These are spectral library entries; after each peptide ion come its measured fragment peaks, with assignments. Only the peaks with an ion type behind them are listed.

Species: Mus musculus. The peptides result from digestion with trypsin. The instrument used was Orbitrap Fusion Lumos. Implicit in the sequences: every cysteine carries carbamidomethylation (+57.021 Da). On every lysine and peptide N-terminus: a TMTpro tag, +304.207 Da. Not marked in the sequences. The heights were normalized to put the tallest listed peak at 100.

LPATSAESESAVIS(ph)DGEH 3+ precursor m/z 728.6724
	110.07 8% [Imm-H]
	141.07 2% [SA-18 internal]
	156.08 28% [y1]
	159.08 7% [SA internal]
	169.10 2% [PA internal]
	171.08 8% [TS-18 internal]
	173.09 2% [AT internal]
	189.09 4% [TS internal]
	199.07 13% [ES-18 internal]
	201.09 8% [AE internal]
	217.08 9% [ES internal]
	258.14 3% [SAV internal]
	267.11 3% [y2-18]
	270.11 7% [SAE-18 internal]
	285.12 3% [y2]
	288.12 7% [SAE internal]
	305.21 9% [tag ion]
	342.14 22% [y3]
	390.30 12% [a1]
	418.30 100% [b1]
	457.17 9% [y4]
	515.35 22% [b2]
	526.19 35% [y5-98]
	557.26 3% [PATSAE internal]
	558.39 4% [a3]
	586.39 52% [b3]
	621.26 7% [y12-98^2]
	624.17 5% [y5]
	639.27 51% [y6-98]
	669.42 25% [b4-18]
	687.44 26% [b4]
	738.34 27% [y7-98]
	756.46 66% [b5-18]
	774.47 25% [b5]
	809.38 19% [y8-98]
	827.49 32% [b6-18]
	845.50 23% [b6]
	896.41 27% [y9-98]
	974.55 24% [b7]
	1025.45 6% [y10-98]
	1043.57 4% [b8-18]
	1112.48 13% [y11-98]
	1172.61 4% [b9-18]
	1241.53 3% [y12-98]
Estimated confidence: 0.99

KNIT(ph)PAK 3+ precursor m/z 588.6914
	305.21 37% [tag ion]
	369.26 8% [b1^2]
	426.28 18% [b2^2]
	451.32 81% [y1]
	482.82 13% [b3^2]
	522.36 11% [y2]
	619.41 86% [y3]
	702.45 19% [y4-98]
	737.51 6% [b1]
	815.53 4% [y5-98]
	851.56 4% [b2]
	929.57 5% [y6-98]
	936.65 26% [a3]
	964.64 3% [b3]
	1047.68 100% [b4-98]
	1764.05 15% [parent]
Estimated confidence: 0.99

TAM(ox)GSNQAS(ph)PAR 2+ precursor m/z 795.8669
	175.12 31% [y1]
	305.21 6% [tag ion]
	325.20 5% [y3-18]
	326.18 12% [y3-17]
	343.21 87% [y3]
	378.27 10% [a1]
	406.26 27% [b1]
	412.23 9% [y4-98]
	449.30 8% [a2]
	477.30 11% [b2]
	483.27 6% [y5-98]
	560.34 6% [b3-64]
	725.37 7% [y7-98]
	746.88 100% [parent-98^2]
	763.87 23% [parent-64^2]
	812.40 6% [y8-98]
	818.43 8% [b6-64]
	869.42 17% [y9-98]
	882.43 5% [b6]
	946.49 11% [b7-64]
	967.40 5% [y9]
	1010.49 6% [b7]
	1150.55 13% [b9-98]
Estimated confidence: 0.99

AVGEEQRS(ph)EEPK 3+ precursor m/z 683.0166
	274.69 6% [y2^2]
	305.21 32% [tag ion]
	348.26 17% [a1]
	376.25 26% [b1]
	451.32 44% [y1]
	475.32 19% [b2]
	532.34 6% [b3]
	548.37 100% [y2]
	620.31 5% [y7-18^2]
	659.41 7% [y3-18]
	661.38 24% [b4]
	677.41 8% [y3]
	737.87 4% [y10-98^2]
	787.41 5% [y11-98^2]
	788.45 4% [y4-18]
	790.43 27% [b5]
	806.45 12% [y4]
	875.48 15% [y5-98]
	918.48 10% [b6]
	1074.59 22% [b7]
	1159.64 16% [y7-98]
	1272.65 19% [b9-98]
	1288.68 10% [y8-98]
	1401.69 36% [b10-98]
	1499.67 12% [b10]
Estimated confidence: 0.99